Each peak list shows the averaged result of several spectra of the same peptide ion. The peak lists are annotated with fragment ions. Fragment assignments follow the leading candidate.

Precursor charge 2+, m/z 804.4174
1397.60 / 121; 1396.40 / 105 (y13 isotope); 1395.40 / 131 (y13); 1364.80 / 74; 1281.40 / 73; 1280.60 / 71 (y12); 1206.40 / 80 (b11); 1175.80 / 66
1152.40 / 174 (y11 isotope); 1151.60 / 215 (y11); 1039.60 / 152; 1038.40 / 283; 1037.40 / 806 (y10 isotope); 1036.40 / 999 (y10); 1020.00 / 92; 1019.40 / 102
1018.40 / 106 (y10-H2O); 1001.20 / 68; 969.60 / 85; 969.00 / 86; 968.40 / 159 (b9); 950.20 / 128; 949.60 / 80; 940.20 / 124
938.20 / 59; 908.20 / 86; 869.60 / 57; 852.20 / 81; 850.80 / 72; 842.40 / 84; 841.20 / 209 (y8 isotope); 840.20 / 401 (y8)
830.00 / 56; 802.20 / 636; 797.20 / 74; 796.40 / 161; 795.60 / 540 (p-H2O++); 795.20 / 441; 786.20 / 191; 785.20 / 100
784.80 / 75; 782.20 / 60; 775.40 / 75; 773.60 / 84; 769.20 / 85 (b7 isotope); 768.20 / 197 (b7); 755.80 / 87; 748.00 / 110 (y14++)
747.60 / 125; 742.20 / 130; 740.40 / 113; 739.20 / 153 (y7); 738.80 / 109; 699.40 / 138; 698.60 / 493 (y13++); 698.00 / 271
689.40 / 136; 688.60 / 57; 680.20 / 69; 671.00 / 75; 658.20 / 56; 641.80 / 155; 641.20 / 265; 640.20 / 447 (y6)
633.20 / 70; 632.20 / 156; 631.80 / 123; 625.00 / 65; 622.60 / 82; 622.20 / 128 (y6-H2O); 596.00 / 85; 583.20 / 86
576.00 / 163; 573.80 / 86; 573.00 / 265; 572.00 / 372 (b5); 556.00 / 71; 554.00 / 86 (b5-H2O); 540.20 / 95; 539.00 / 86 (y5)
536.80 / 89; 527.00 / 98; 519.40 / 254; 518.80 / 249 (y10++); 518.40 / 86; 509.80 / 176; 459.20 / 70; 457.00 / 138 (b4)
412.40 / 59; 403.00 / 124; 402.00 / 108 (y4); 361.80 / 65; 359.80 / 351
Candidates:
1. IVDEDPVTVTHTGPK, secure
Molecular formula: C70H114N18O25 | Theoretical neutral mass: 1606.8203 Da | Intensity explained: 44% | Backbone bonds with an ion: 10 of 14 | Order taken from the database: P6-V7, T12-K15

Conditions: Sample origin: Danio rerio. Tandem mass spectra were obtained by CID. Fragments were measured at unit resolution, so match them within 0.5 m/z.